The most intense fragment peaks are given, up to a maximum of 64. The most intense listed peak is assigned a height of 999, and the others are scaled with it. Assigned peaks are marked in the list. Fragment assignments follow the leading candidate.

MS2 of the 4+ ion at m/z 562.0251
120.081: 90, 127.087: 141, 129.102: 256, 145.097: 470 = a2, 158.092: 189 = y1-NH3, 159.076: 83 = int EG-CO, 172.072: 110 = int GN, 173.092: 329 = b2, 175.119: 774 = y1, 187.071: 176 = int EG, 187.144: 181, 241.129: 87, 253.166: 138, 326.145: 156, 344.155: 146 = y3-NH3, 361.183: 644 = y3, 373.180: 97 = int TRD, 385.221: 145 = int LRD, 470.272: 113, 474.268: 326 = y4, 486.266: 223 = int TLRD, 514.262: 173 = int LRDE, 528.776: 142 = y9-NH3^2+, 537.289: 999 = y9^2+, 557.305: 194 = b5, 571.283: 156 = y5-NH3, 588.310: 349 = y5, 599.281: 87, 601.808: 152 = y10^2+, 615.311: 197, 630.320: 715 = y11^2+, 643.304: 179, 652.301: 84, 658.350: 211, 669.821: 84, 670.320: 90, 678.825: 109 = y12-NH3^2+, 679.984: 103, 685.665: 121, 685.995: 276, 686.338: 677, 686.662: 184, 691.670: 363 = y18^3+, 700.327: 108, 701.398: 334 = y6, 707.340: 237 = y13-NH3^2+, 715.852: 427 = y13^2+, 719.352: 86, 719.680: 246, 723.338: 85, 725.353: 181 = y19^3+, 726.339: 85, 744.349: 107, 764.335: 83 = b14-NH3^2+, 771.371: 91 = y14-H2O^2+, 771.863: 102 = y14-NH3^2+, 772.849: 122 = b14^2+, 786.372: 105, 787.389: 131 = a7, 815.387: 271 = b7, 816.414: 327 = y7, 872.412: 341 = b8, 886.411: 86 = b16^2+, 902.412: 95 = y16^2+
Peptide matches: {"ATLRDEEGNGETRDINLGER": 0.99}
PTMs: none | Chemical formula: C89H149N31O37 | Theoretical neutral mass: 2244.0731 Da | Precursor mass error: -0.8 ppm | Bond coverage: 15 of 19 | Order not fixed by the main ion series: L3-R4, T12-R13, G18-E19

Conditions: The study profiles surface-exposed and secreted proteins of allergenic fungal conidia by trypsin shaving, comparing the Aspergillus fumigatus surface proteome across growth temperatures and germination stages, and extends the comparison to Alternaria alternata, Penicillium rubens and Cladosporium herbarum. Conditions of this sample: organism: Alternaria alternata; material: resting conidia. Protein digestion was performed with trypsin. The instrument was Q Exactive.